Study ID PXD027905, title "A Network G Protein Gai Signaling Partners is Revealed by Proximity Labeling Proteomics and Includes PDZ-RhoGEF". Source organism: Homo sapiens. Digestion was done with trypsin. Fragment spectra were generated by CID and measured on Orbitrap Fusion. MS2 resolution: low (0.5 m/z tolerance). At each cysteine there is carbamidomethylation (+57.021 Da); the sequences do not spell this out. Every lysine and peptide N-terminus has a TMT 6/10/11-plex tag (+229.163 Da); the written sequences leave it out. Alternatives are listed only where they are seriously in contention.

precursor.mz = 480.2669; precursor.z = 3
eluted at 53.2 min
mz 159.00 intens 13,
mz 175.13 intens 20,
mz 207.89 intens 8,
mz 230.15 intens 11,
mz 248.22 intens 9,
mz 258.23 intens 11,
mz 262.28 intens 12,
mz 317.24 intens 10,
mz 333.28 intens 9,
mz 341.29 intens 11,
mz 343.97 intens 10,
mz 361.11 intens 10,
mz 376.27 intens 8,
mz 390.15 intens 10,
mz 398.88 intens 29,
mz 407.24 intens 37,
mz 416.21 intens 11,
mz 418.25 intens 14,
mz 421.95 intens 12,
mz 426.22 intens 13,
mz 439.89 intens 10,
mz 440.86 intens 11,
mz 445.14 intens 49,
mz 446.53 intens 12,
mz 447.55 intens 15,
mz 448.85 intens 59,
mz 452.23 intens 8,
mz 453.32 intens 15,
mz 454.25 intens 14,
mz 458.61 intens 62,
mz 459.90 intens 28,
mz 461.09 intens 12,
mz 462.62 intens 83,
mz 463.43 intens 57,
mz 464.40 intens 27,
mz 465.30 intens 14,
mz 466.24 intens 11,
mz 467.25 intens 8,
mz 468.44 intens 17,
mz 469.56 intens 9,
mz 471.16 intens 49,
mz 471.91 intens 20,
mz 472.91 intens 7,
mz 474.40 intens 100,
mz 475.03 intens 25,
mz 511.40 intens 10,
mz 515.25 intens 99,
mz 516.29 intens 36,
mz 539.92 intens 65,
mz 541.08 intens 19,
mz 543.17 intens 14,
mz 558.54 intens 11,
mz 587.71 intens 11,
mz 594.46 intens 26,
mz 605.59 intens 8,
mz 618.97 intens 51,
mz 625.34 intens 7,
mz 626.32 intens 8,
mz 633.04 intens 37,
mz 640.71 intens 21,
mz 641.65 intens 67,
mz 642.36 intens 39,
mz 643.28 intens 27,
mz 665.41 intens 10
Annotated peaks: 175.13 y1+ +R | 361.11 y2+ +W | 418.25 y3+ +G | 515.25 y4+ +P | 398.88 b6++ | 462.62 b7++ +Q | 511.40 b8++ +P | 539.92 b9++ +G | 633.04 b10++ +W | 626.32 y5-NH3+ | 426.22 b2-NH3+ | 474.40 precursor-H2O+++ | 159.00 immonium W | 516.29 y4+ isotope
Sequence: RGPAANQPGWR, 0.99
Modified residues: only the fixed ones; Formula: C60[13C]4H100N21[15N]O16; Monoisotopic mass: 1437.7792 Da; Error: -0.2 ppm; Share of listed intensity explained: 34%; Bond coverage: 5 of 10; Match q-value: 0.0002; Measured neutral mass: 1437.779 Da; Residues the ladder does not order: R1-N6